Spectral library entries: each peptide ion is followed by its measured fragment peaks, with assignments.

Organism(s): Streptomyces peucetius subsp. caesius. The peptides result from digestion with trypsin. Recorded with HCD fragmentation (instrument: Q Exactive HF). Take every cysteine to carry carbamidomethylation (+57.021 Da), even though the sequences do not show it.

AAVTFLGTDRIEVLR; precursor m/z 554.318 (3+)
BEGIN PEAKS
[115.087,25%] [a2]
[116.071,7%]
[120.081,63%] [Imm-F]
[128.107,7%]
[129.102,13%]
[130.066,8%]
[136.076,29%]
[143.081,31%] [b2]
[143.118,19%] [AV-CO internal]
[147.113,11%]
[153.493,6%]
[157.134,13%]
[158.092,11%] [y1-NH3]
[159.092,9%]
[171.113,8%] [AV internal]
[173.129,14%] [VT-CO internal]
[175.119,72%] [y1]
[183.113,11%] [VT-H2O internal]
[183.149,20%]
[185.128,8%]
[197.128,21%]
[199.107,8%]
[199.180,9%]
[201.123,24%] [VT internal]
[211.144,14%]
[213.088,7%]
[215.139,14%] [IE-CO internal]
[221.128,19%] [TF-CO internal]
[226.120,9%]
[227.102,8%]
[233.163,9%] [FL-CO internal]
[242.150,16%] [b3]
[243.134,15%] [IE internal]
[249.125,13%] [TF internal]
[261.159,8%] [FL internal]
[272.159,8%] [AVT internal]
[288.203,17%] [y2]
[298.141,6%]
[301.495,11%]
[326.170,30%]
[330.180,8%]
[343.199,10%] [b4]
[387.270,13%] [y3]
[393.251,30%] [y6++]
[425.243,9%]
[529.802,54%] [y9++]
[577.831,7%] [y10-NH3++]
[586.344,51%] [y10++]
[591.285,6%]
[623.336,8%]
[629.404,7%] [y5]
[643.386,12%]
[659.879,55%] [y11++]
[688.388,11%]
[701.908,6%]
[710.402,100%] [y12++]
[727.391,7%]
[728.886,8%]
[756.475,13%]
[759.935,41%] [y13++]
[1033.521,7%]
[1034.555,12%]
[1041.564,14%] [y9-NH3]
[1166.197,6%]
END PEAKS
Chance of being right: 99%

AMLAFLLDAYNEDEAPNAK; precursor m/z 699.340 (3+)
BEGIN PEAKS
[147.113,7%] [y1]
[169.134,13%]
[175.090,44%] [a2]
[175.118,11%]
[185.128,6%] [LA internal]
[187.144,18%]
[191.119,7%] [AF-CO internal]
[197.128,12%]
[199.181,8%] [LL-CO internal]
[201.123,5%] [y2-NH3]
[203.085,39%] [b2]
[212.103,18%] [PN internal]
[215.140,11%]
[217.137,6%] [ML-CO internal]
[218.150,10%] [y2]
[219.113,15%] [AF internal]
[224.275,5%]
[224.300,5%]
[226.083,5%] [NE-H2O internal]
[227.176,6%] [LL internal]
[229.118,13%] [LD internal]
[233.165,29%] [FL-CO internal]
[244.094,5%] [NE internal]
[245.078,8%] [ED internal]
[245.132,5%] [ML internal]
[261.160,31%] [FL internal]
[271.147,6%]
[278.114,8%] [YN internal]
[283.140,18%] [APN internal]
[287.175,8%]
[290.150,8%]
[301.507,6%]
[310.211,5%]
[315.167,6%] [y6++]
[316.169,28%] [b3]
[332.197,52%] [y3]
[342.204,5%] [LLD internal]
[387.203,11%] [b4]
[403.236,9%]
[411.237,5%] [y4-H2O]
[412.216,13%] [y4-NH3]
[429.246,100%] [y4]
[445.278,6%] [LAFL internal]
[500.284,34%] [y5]
[516.318,7%]
[534.273,9%] [b5]
[611.313,8%] [y6-H2O]
[629.323,18%] [y6]
[631.343,5%]
[647.357,8%] [b6]
[744.346,25%] [y7]
[855.392,6%] [y15++]
[862.496,5%]
[873.397,14%] [y8]
[895.550,6%]
[902.490,6%]
[970.406,6%] [y9-NH3]
[987.437,17%] [y9]
[1015.574,6%]
[1107.606,10%]
[1112.727,6%]
[1150.501,8%] [y10]
[1194.638,7%]
[1336.556,10%] [y12]
END PEAKS
Chance of being right: 99%

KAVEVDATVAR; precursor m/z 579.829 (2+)
BEGIN PEAKS
[84.045,8%] [Imm-E-H2O]
[84.081,100%] [Imm-K-NH3]
[86.097,15%]
[101.108,7%] [a1]
[102.055,6%] [Imm-E]
[104.053,5%]
[110.072,30%]
[112.087,13%] [Imm-R-NH3]
[115.087,8%]
[129.103,86%]
[136.076,10%]
[141.103,7%]
[143.118,12%]
[144.817,5%]
[155.117,7%]
[157.108,8%] [y1-H2O]
[158.093,10%] [y1-NH3]
[171.113,6%]
[173.092,9%]
[175.119,61%] [y1]
[182.129,4%] [b2-H2O]
[183.113,9%] [b2-NH3]
[183.149,7%]
[186.124,5%]
[187.071,5%]
[200.140,11%] [b2]
[201.123,6%]
[217.080,4%]
[225.720,5%]
[229.118,6%]
[233.096,6%]
[251.149,5%]
[259.140,18%]
[279.677,4%]
[281.198,8%] [b3-H2O]
[299.207,6%] [b3]
[338.184,5%]
[390.182,15%]
[404.213,7%]
[410.240,5%] [b4-H2O]
[446.274,6%] [y4]
[469.271,22%]
[517.314,24%] [y5]
[518.311,7%]
[535.266,25%]
[561.278,6%]
[562.268,13%]
[570.821,6%] [precursor-H2O++]
[572.279,4%]
[573.638,16%]
[573.969,16%]
[632.337,25%] [y6]
[670.361,5%]
[672.363,5%]
[731.406,29%] [y7]
[781.398,5%]
[782.363,5%]
[790.417,6%]
[799.393,21%]
[800.410,6%]
[842.433,5%] [y8-H2O]
[860.448,39%] [y8]
[959.518,34%] [y9]
[1030.554,42%] [y10]
END PEAKS
Chance of being right: 99%

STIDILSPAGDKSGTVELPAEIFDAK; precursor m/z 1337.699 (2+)
BEGIN PEAKS
[189.087,18%] [b2]
[201.124,12%] [y2-NH3]
[218.150,43%] [y2]
[229.119,16%] [ID internal]
[284.160,16%] [b3-H2O]
[298.141,30%] [PAE internal]
[330.166,10%] [TID internal]
[333.177,19%] [y3]
[341.146,11%] [PAGD internal]
[342.203,14%] [IDI internal]
[381.176,7%]
[383.229,8%]
[399.187,22%] [b4-H2O]
[411.224,25%] [ELPA internal]
[417.198,67%] [b4]
[429.236,8%] [DILS internal]
[469.248,11%]
[480.246,46%] [y4]
[484.276,7%]
[494.261,13%]
[502.288,16%] [a5]
[512.271,30%] [b5-H2O]
[530.283,28%] [b5]
[556.273,7%] [PAGDKS internal]
[593.330,29%] [y5]
[599.300,10%]
[617.317,8%]
[625.358,15%] [b6-H2O]
[643.374,10%]
[673.320,22%] [PAEIFD internal]
[694.375,7%]
[712.388,11%] [b7-H2O]
[722.372,11%] [y6]
[730.398,9%] [b7]
[744.353,6%]
[813.407,8%]
[890.463,100%] [y8]
[942.451,9%]
[973.004,20%] [y19++]
[1003.546,26%] [y9]
[1016.518,12%] [y20++]
[1055.540,30%]
[1132.589,15%] [y10]
[1142.562,19%]
[1231.650,9%] [y11]
[1255.648,7%] [b25-H2O++]
[1328.677,8%]
[1352.678,8%]
[1389.716,13%] [y13]
[1390.740,8%]
[1476.760,21%] [y14]
[1604.847,14%] [y15]
[1671.836,15%] [b17]
[1727.857,10%]
[1766.888,7%]
[1776.908,12%] [y17]
[1784.930,28%] [b18]
[1847.969,8%]
[1927.982,8%] [y19-NH3]
[1944.999,52%] [y19]
[2032.031,25%] [y20]
[2083.046,7%]
[2145.097,9%] [y21]
[2146.155,10%]
END PEAKS
Chance of being right: 99%

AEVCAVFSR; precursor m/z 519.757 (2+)
BEGIN PEAKS
[72.081,42%] [Imm-V]
[84.045,12%] [Imm-E-H2O]
[84.081,6%]
[86.097,19%]
[101.071,12%]
[102.056,24%] [Imm-E]
[110.072,8%]
[117.103,15%]
[120.081,8%] [Imm-F]
[129.103,11%]
[130.087,3%]
[133.043,8%] [Imm-C(cam)]
[136.076,12%]
[141.066,3%]
[143.118,5%]
[147.113,8%]
[155.081,19%]
[157.134,8%]
[158.093,5%] [y1-NH3]
[159.113,3%]
[169.096,4%]
[173.092,90%] [a2]
[173.129,4%]
[175.119,19%] [y1]
[183.113,3%]
[185.128,6%]
[197.128,3%]
[201.087,100%] [b2]
[201.122,6%]
[203.067,5%]
[204.081,4%] [CA-CO internal]
[212.103,4%]
[224.982,9%]
[232.075,7%] [CA internal]
[232.111,5%] [VC-CO internal]
[235.108,3%] [FS internal]
[240.134,4%]
[243.080,7%]
[245.124,4%] [y2-NH3]
[260.105,7%] [VC internal]
[260.197,3%]
[262.151,8%] [y2]
[299.061,3%]
[300.156,11%] [b3]
[301.155,4%]
[301.514,4%]
[304.163,3%]
[317.149,4%]
[331.145,15%] [VCA internal]
[361.246,3%]
[370.681,3%]
[392.193,10%] [y3-NH3]
[409.220,29%] [y3]
[410.238,8%]
[432.282,6%]
[508.289,30%] [y4]
[579.326,62%] [y5]
[595.342,4%]
[596.350,5%]
[709.430,4%]
[739.355,71%] [y6]
[741.352,6%]
[820.460,5%]
[838.425,29%] [y7]
END PEAKS
Chance of being right: 99%